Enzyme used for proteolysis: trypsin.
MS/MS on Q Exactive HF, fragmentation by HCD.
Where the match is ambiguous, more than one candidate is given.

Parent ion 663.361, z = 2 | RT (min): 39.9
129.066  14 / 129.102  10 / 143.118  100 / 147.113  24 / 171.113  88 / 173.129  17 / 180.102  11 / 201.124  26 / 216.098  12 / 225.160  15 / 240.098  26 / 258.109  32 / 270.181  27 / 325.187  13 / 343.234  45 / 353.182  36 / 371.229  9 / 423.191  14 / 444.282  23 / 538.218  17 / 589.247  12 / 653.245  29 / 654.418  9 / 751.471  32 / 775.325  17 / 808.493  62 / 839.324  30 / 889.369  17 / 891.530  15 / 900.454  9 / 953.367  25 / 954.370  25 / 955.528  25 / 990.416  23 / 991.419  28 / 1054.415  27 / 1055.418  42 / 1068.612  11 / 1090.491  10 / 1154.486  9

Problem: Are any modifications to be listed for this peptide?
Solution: Yes. Present: oxidation on M4.

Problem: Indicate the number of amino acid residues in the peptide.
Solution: Its length is 12 residues.

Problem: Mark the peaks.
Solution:
| m/z | ion |
|---|---|
| 129.10 | y1-H2O |
| 147.11 | y1 |
| 240.10 | b2-H2O |
| 258.11 | b2 |
| 343.23 | y3 |
| 353.18 | b3-H2O |
| 444.28 | y4 |
| 654.42 | y6 |
| 751.47 | y7 |
| 808.49 | y8 |
| 891.53 | y9-CH4SO |
| 955.53 | y9 |
| 1068.61 | y10 |

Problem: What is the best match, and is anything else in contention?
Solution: EQIM[Oxidation]GPPITPVK [99%]

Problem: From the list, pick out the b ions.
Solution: b2.

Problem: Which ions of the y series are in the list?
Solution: y1, y3, y4, y6, y7, y8, y9 and y10.

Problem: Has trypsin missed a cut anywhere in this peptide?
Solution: Zero.

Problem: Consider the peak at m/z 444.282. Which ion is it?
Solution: It is y4 at m/z 444.282: the last 4 residues (TPVK), charge 1+.